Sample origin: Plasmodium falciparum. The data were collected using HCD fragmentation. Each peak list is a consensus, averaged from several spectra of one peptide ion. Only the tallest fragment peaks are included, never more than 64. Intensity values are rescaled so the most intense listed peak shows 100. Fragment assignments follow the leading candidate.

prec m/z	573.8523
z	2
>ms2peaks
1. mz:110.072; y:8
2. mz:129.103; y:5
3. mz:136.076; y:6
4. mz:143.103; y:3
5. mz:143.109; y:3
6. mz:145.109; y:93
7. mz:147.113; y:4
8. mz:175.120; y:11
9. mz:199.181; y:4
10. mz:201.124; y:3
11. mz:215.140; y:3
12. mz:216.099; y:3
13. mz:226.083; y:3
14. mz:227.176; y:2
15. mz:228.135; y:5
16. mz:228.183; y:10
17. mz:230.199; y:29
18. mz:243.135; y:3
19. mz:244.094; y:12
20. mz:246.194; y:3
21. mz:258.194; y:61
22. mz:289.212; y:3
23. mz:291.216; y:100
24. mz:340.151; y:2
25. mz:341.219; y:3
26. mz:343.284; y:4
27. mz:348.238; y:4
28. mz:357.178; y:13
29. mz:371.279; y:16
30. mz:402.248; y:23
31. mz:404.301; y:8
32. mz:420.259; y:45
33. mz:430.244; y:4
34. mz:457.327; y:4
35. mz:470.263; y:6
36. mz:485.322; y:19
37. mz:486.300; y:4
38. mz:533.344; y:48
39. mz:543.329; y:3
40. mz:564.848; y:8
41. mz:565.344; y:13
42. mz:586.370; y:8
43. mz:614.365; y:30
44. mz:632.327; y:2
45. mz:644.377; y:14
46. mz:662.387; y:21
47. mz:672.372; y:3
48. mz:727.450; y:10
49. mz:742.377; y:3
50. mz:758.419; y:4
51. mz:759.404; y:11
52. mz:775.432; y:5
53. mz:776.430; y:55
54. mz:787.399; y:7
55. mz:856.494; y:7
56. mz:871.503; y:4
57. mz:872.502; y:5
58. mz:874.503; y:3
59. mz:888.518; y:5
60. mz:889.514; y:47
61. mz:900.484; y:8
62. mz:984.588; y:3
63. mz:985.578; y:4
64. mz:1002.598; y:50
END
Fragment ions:
- cleaved tag, 145.109
- EI-CO internal, 215.140
- NE-CO internal, 216.099
- NE-H2O internal, 226.083
- IN internal, 228.135
- a1, 230.199
- EI internal, 243.135
- NE internal, 244.094
- b1, 258.194
- y1, 291.216
- a2, 343.284
- INE internal, 357.178
- b2, 371.279
- y2-H2O, 402.248
- y2, 420.259
- a3, 457.327
- INEI internal, 470.263
- b3, 485.322
- y3, 533.344
- parent-H2O(2+), 564.848
- parent-NH3(2+), 565.344
- a4, 586.370
- b4, 614.365
- y4-H2O, 644.377
- y4, 662.387
- b5, 727.450
- y5-H2O, 758.419
- y5-NH3, 759.404
- y5, 776.430
- b6, 856.494
- y6-H2O, 871.503
- y6, 889.514
Candidate peptides:
1) [+144.1021]-IINEIEK[+144.1021] - 0.75
2) [+144.1021]-LINEIEK[+144.1021] - 0.25